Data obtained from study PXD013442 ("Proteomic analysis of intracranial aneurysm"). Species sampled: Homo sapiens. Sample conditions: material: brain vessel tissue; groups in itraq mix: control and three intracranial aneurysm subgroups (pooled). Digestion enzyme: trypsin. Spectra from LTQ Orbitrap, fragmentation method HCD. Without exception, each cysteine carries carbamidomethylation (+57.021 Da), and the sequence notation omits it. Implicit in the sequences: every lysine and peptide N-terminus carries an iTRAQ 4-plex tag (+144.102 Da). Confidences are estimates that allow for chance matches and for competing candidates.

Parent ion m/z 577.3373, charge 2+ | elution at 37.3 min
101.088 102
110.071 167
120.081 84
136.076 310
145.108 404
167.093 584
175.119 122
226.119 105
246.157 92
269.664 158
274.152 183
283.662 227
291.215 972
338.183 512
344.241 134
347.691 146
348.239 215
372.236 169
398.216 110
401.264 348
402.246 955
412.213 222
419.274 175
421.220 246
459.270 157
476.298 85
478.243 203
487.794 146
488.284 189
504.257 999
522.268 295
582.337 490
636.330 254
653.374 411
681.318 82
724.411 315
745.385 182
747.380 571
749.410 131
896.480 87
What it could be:
1. IFLCQGK (prob. 0.99)
Modifications: only the fixed ones
Error: +2.7 ppm
From protein: Cell surface glycoprotein MUC18 (MCAM, P43121)
Residues: 113-119
Protein's organism: Homo sapiens
Neutral mass: 1152.660 Da
Stretches of unproven order: none
Assignments:
imm. F 120.081
cleaved tag 145.108
y1 291.215
y2 348.239
y3-17 459.270
y3 476.298
y4 636.330
y5 749.410
y6 896.480